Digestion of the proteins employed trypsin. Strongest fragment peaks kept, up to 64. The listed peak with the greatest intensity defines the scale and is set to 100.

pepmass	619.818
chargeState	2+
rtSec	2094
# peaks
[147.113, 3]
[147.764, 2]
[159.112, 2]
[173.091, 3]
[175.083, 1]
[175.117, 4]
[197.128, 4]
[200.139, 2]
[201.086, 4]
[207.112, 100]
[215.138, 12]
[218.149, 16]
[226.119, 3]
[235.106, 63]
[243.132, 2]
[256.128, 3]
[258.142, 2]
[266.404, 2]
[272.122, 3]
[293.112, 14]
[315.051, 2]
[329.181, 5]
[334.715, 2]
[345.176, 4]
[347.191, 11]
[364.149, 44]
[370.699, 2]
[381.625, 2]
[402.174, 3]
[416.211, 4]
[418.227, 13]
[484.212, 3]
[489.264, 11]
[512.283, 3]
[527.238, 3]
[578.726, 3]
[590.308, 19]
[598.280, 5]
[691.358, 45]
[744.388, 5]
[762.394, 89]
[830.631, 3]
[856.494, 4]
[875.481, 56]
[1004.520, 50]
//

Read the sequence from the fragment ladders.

Precursor neutral mass is 1237.621 Da (m/z 619.818, charge state 2+).

y series, C-terminal end first, starting from the mass of water plus a proton (19.018):
y1 147.113: +128.095 = K
y2 218.149: +71.036 = A
y3 347.191: +129.042 = E
y4 418.227: +71.036 = A
y5 489.264: +71.037 = A
y6 590.308: +101.044 = T
y7 691.358: +101.050 = T
y8 762.394: +71.036 = A
y9 875.481: +113.087 = L/I
y10 1004.520: +129.039 = E
Subtracting the last y ion from MH+: 234.11 = maybe A + Y, or F + S, or H + P; order not shown

b-ion ladder, read starting at the N-terminus, from a single proton (1.007):
b2 235.106: +234.099 = maybe A + Y, or F + S, or H + P; order not shown
b3 364.149: +129.043 = E

From these steps alone: {234.099}ELATTAAEAK. I and L are not distinguished.

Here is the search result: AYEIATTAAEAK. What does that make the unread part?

AY weighs 234.100, for the gap of 234.099.
Total: 1237.619 Da calculated, 1237.621 Da from the precursor.

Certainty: firm
Annotation:
147.113 → y1+
218.149 → y2+
347.191 → y3+
418.227 → y4+
489.264 → y5+
590.308 → y6+
691.358 → y7+
762.394 → y8+
875.481 → y9+
1004.520 → y10+
235.106 → b2+
364.149 → b3+
200.139 → y2-H2O+
329.181 → y3-H2O+
744.388 → y8-H2O+
207.112 → a2+
173.091 → AT internal
201.086 → AE internal
215.138 → EI-CO internal
243.132 → EI internal
272.122 → AAE internal
293.112 → YE internal
345.176 → ATTA internal